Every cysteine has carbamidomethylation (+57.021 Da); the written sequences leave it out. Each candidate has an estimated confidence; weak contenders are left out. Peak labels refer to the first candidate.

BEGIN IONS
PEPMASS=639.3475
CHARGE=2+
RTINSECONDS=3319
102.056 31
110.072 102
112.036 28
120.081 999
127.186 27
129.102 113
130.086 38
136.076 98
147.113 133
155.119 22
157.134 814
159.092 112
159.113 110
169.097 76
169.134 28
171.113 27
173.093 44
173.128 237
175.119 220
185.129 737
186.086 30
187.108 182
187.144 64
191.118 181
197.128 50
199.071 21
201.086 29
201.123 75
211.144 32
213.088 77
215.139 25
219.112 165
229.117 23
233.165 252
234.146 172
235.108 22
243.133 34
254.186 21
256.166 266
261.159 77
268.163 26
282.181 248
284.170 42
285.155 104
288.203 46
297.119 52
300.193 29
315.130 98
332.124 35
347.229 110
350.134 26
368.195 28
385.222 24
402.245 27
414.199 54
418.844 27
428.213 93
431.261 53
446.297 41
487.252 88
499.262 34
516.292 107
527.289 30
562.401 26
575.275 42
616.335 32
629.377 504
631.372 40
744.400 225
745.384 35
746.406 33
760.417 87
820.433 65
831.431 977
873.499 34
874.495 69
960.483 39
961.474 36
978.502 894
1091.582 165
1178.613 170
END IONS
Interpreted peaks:
- Imm-F, 120.08
- a2+, 159.11
- b2-H2O+, 169.10
- int. SI-CO, 173.13
- y1+, 175.12
- b2+, 187.11
- int. SI, 201.12
- int. DL, 229.12
- int. IF-CO, 233.17
- int. FS, 235.11
- int. IF, 261.16
- b3-H2O+, 282.18
- y2+, 288.20
- b3+, 300.19
- int. FSD-H2O, 332.12
- int. FSD, 350.13
- y3-NH3+, 385.22
- y3+, 402.25
- y4-NH3+, 499.26
- y4+, 516.29
- y5+, 629.38
- y6+, 744.40
- y7+, 831.43
- y8-H2O+, 960.48
- y8-NH3+, 961.47
- y8+, 978.50
- y9+, 1091.58
- y10+, 1178.61
What it could be:
#1 VSIFSDLNNLR (almost certain, 99%)
Elemental formula: C56H92N16O18; Calculated monoisotopic mass: 1276.6776 Da; Explained intensity: 55%; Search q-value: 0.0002; Neutral mass: 1276.680 Da; Order not fixed by the main ion series: none

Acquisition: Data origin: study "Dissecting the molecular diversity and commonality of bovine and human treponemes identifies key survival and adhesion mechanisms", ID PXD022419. Conditions of this sample: organism: Treponema pedis; material: cell pellet. The enzyme used for digestion was trypsin. Note that the instrument was Q Exactive.